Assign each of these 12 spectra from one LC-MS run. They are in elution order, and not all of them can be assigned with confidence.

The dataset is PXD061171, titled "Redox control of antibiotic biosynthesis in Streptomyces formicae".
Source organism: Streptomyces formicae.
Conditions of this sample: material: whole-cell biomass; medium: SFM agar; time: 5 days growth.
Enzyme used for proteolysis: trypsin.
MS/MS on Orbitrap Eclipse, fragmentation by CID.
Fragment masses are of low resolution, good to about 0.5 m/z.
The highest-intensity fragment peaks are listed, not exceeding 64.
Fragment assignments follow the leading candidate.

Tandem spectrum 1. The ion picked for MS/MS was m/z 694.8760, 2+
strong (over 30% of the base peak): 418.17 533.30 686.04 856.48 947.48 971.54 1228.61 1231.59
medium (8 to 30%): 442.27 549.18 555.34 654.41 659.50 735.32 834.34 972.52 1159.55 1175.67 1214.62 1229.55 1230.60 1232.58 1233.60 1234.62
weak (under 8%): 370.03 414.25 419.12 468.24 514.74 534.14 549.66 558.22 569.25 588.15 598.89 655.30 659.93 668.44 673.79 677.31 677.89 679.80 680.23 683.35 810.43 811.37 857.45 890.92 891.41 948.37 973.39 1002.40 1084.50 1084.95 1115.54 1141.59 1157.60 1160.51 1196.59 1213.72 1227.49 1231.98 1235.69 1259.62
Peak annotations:
418.17,y4
533.30,y5
735.32,y7
834.34,y8
947.48,y9
442.27,b1
555.34,b2
654.41,b3
856.48,b5
971.54,b6
1115.54,b8
1214.62,b9
1196.59,b9-H2O
414.25,a1
686.04,p-H2O 2+
419.12,y4 M+1
534.14,y5 M+1
655.30,b3 M+1
857.45,b5 M+1
948.37,y9 M+1
972.52,b6 M+1
Matches:
1. (tmtpro)-HLVSDDGSVR (0.99)
Modifications: a TMTpro tag on the N-terminus
Bonds covered: 7 of 9

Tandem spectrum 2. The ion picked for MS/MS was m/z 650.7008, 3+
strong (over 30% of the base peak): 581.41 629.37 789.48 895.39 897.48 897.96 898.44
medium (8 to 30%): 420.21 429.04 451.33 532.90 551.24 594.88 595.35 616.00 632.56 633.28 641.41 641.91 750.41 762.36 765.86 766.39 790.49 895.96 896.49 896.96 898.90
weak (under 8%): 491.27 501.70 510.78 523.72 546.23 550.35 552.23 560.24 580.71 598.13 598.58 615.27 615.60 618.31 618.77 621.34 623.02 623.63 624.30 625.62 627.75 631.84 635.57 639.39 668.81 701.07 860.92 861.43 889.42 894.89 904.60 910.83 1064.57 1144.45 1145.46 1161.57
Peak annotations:
451.33,y1
550.35,y2
789.48,y5
904.60,y6
594.88,y9 2+
765.86,y13 2+
420.21,b1
491.27,b2
633.28,b4
762.36,b5
523.72,b8 2+
1161.57,b9
581.41,b9 2+
750.41,b13 2+
615.27,b4-H2O
790.49,y5 M+1
Matches:
1. (tmtpro)-DAAAEAGRDPAAVK(tmtpro) (0.99)
Modifications: a TMTpro tag on the N-terminus and a TMTpro tag on K14
Bonds covered: 8 of 13
Source protein: N5,N10-methylenetetrahydromethanopterin reductase-related protein (KY5_6757, A0A291QK15)

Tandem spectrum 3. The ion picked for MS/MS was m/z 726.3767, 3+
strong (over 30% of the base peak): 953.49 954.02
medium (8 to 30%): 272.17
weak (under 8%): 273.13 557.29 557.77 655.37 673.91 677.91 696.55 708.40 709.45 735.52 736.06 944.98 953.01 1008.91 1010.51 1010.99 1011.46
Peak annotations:
272.17,y2
708.40,y6
557.29,b4 2+
735.52,b7 2+
953.49,b11 2+
Matches:
1. (tmtpro)-K(tmtpro)C(cam)TDQIDYTGDPR (0.90)
Modifications: a TMTpro tag on the N-terminus, a TMTpro tag on K1 and carbamidomethylation on C2
Bonds covered: 3 of 12
Source protein: Putative secreted protein (KY5_0636c, A0A291Q2F9)

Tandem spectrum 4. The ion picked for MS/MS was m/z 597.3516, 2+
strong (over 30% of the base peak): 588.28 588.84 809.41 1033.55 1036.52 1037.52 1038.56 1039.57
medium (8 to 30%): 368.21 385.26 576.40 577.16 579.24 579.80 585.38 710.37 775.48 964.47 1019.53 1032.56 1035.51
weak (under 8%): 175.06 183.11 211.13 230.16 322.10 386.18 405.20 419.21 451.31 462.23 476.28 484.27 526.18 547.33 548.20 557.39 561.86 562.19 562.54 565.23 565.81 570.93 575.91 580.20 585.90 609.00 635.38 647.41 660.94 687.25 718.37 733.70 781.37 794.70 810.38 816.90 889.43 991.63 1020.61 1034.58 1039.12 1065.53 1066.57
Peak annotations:
175.06,y1
385.26,y3
484.27,y4
647.41,y5
718.37,y6
775.48,y7
419.21,b1
476.28,b2
547.33,b3
710.37,b4
809.41,b5
1019.53,b7
368.21,y3-NH3
889.43,b6-NH3
588.28,p-H2O 2+
386.18,y3 M+1
810.38,b5 M+1
1020.61,b7 M+1
Matches:
1. (tmtpro)-NGAYVPLR (0.99)
Modifications: a TMTpro tag on the N-terminus
Bonds covered: 6 of 7
Source protein: Putative carboxypeptidase (KY5_7109, A0A291QKS6)

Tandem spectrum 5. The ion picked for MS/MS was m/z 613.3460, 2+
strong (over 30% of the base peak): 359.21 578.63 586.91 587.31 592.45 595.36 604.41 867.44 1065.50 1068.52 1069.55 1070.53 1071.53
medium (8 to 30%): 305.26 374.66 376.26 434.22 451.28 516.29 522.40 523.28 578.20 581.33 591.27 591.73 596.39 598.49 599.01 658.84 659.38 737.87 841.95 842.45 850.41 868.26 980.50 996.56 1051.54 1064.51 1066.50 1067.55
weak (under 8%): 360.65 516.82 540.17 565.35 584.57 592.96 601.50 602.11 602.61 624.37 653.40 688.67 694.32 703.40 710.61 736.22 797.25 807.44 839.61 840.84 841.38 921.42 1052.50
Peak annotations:
359.21,y3
703.40,y6
850.41,y7
376.26,b1
523.28,b2
624.37,b3
867.44,b5
980.50,b6
1051.54,b7
604.41,p-H2O 2+
868.26,b5 M+1
1052.50,b7 M+1
Matches:
1. (tmtpro)-AFTQDLAR (0.99)
Modifications: a TMTpro tag on the N-terminus
Bonds covered: 6 of 7
Source protein: Putative pre-16S rRNA nuclease (KY5_1282c, A0A291Q3G0)

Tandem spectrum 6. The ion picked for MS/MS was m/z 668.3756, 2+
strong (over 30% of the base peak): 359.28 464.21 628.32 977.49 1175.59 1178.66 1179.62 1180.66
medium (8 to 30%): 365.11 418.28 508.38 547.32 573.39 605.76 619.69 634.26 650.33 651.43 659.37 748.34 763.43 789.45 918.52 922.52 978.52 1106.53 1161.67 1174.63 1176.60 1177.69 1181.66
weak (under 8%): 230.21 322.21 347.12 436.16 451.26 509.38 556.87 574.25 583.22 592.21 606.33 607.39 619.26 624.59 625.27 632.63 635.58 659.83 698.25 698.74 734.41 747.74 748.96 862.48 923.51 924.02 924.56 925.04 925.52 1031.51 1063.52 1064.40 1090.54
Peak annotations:
359.28,y3
573.39,y5
789.45,y7
918.52,y8
418.28,b1
547.32,b2
634.26,b3
763.43,b4
862.48,b5
977.49,b6
1090.54,b7
1161.67,b8
606.33,a3
659.37,p-H2O 2+
574.25,y5 M+1
978.52,b6 M+1
Matches:
1. (tmtpro)-LESEVDLAR (0.99)
Modifications: a TMTpro tag on the N-terminus
Bonds covered: 8 of 8
Source protein: Transcriptional regulator, PadR family (KY5_0933, A0A291Q2H7)

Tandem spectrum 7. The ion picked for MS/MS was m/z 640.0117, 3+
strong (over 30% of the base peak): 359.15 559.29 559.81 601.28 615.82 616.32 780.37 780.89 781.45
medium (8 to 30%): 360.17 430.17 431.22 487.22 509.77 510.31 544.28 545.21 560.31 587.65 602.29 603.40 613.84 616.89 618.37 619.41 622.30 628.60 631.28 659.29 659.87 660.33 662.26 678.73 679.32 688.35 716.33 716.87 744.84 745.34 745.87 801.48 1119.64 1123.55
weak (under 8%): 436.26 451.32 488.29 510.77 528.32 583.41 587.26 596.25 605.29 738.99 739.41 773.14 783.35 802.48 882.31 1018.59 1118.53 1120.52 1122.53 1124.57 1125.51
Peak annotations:
359.15,y3
430.17,y4
487.22,y5
544.28,y6
601.28,y7
688.35,y8
801.48,y9
1018.59,b7
559.29,b8 2+
615.82,b9 2+
659.29,b10 2+
716.87,b12 2+
745.34,b13 2+
780.89,b14 2+
783.35,y9-H2O
360.17,y3 M+1
488.29,y5 M+1
545.21,y6 M+1
602.29,y7 M+1
Matches:
1. (tmtpro)-SPDVSVEVISGGGAPSR (0.99)
Modifications: a TMTpro tag on the N-terminus
Bonds covered: 8 of 16
Source protein: Alanine-rich protein (KY5_4511, A0A291QCV3)

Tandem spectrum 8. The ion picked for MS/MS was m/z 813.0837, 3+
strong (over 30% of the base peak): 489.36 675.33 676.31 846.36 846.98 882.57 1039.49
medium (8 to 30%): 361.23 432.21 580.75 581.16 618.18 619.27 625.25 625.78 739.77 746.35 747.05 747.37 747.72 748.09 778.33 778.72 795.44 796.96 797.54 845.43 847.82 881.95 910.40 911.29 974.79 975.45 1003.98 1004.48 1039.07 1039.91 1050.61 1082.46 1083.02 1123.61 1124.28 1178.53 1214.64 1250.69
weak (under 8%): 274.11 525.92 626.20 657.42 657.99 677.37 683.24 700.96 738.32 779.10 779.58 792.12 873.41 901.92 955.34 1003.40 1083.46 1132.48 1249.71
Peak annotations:
274.11,y2
361.23,y3
432.21,y4
489.36,y5
618.18,y6
675.33,y7
746.35,y8
845.43,y9
1178.53,b8
1249.71,b9
796.96,b12 2+
846.36,b13 2+
881.95,b14 2+
975.45,b16 2+
1003.98,b17 2+
1039.49,b18 2+
1083.02,b19 2+
657.42,y7-H2O
738.32,b11-H2O 2+
910.40,b15 2+ or y18 2+
Matches:
1. (tmtpro)-NTVTDLTEADEVVAGEGASVR (0.99)
Modifications: a TMTpro tag on the N-terminus
Bonds covered: 10 of 20
Source protein: Alpha-mannosidase (KY5_7387, A0A291QLT5)

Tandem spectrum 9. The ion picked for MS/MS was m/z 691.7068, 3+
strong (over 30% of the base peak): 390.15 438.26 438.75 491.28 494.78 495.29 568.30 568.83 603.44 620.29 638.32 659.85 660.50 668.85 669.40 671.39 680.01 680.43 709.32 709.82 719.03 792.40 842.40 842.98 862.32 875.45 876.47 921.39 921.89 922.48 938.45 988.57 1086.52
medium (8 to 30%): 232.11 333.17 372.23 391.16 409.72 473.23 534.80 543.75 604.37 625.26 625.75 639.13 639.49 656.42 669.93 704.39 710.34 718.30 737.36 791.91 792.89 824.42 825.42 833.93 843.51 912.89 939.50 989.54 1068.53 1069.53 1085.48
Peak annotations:
232.11,y2
333.17,y3
390.15,y4
491.28,y5
638.32,y6
737.36,y7
824.42,y8
938.45,y9
1085.48,y10
543.75,y10 2+
603.44,b4
704.39,b5
409.72,b7 2+
875.45,b8
988.57,b9
494.78,b9 2+
568.30,b10 2+
625.75,b11 2+
668.85,b12 2+
718.30,b13 2+
791.91,b14 2+
842.40,b15 2+
921.89,b17 2+
372.23,y4-H2O
1068.53,y10-NH3
659.85,b12-H2O 2+
473.23,y5-H2O or b3-NH3
391.16,y4 M+1
604.37,b4 M+1
639.13,y6 M+1
876.47,b8 M+1
939.50,y9 M+1
989.54,b9 M+1
1069.53,y10-NH3 M+1
Matches:
1. (tmtpro)-GAGITGGGLFNSVFTGTGR (0.99)
Modifications: a TMTpro tag on the N-terminus
Bonds covered: 13 of 18
Source protein: DUF124 domain-containing protein (KY5_2630, A0A291Q7X9)

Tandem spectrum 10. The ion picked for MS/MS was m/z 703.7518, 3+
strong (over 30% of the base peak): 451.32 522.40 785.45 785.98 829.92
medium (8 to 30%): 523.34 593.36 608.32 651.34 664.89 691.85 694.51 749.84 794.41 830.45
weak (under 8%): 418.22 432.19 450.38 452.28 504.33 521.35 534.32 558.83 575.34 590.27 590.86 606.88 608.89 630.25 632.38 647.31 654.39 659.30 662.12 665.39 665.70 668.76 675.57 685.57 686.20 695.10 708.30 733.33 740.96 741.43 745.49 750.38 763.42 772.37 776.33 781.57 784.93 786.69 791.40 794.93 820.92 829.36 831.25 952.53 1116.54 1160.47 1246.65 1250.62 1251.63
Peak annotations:
451.32,y1
522.40,y2
593.36,y3
694.51,y4
558.83,b9 2+
608.32,b10 2+
664.89,b11 2+
794.41,b14 2+
829.92,b15 2+
504.33,y2-H2O
575.34,y3-H2O
749.84,b13-H2O 2+
785.45,b14-H2O 2+
452.28,y1 M+1
523.34,y2 M+1
Matches:
1. (tmtpro)-AGDLAGLDVVISTAAK(tmtpro) (0.90)
Modifications: a TMTpro tag on the N-terminus and a TMTpro tag on K16
Bonds covered: 7 of 15

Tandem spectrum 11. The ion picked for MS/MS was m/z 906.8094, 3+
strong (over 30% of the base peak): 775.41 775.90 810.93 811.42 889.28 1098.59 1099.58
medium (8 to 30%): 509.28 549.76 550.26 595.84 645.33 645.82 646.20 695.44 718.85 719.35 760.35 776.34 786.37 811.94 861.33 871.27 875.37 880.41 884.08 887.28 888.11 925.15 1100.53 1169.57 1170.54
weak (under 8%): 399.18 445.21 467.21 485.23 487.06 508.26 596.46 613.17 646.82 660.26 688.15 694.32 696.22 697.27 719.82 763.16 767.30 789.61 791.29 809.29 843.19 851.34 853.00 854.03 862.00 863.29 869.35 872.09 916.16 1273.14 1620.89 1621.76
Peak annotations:
1098.59,y9
549.76,y9 2+
1169.57,y10
595.84,b8 2+
645.33,b9 2+
718.85,b10 2+
775.41,b11 2+
1620.89,b12
811.42,b12 2+
887.28,y7-NH3
888.11,y7-NH3 M+1
1170.54,y10 M+1
Matches:
1. (tmtpro)-ESMPEAQLVFLAPPSWDELVR (0.60)
2. something else (0.40)

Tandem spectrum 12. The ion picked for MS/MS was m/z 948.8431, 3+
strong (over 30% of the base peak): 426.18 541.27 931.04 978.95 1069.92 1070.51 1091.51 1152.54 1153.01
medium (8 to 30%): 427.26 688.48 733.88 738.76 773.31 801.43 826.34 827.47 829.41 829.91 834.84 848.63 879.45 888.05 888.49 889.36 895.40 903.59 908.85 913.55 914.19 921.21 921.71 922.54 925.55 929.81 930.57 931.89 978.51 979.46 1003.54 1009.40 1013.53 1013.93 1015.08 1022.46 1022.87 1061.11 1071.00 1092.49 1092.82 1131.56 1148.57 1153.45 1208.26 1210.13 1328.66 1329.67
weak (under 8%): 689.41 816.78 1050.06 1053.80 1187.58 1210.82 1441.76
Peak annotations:
426.18,y4
541.27,y5
688.48,y6
801.43,y7
888.49,y8
1187.58,y11
879.45,b5
978.51,b6
1091.51,b7
1148.57,b8
773.31,b12 2+
829.91,b13 2+
922.54,b15 2+
978.95,b16 2+
1022.46,b17 2+
1153.01,b19 2+
1210.13,b20 2+
1131.56,b8-NH3
913.55,b15-H2O 2+
1013.53,b17-H2O 2+
427.26,y4 M+1
689.41,y6 M+1
1092.49,b7 M+1
Matches:
1. (tmtpro)-ENM(ox)LAVLGPGELIGELSLFDPGPR (0.90)
Modifications: a TMTpro tag on the N-terminus and oxidation on M3
Bonds covered: 12 of 23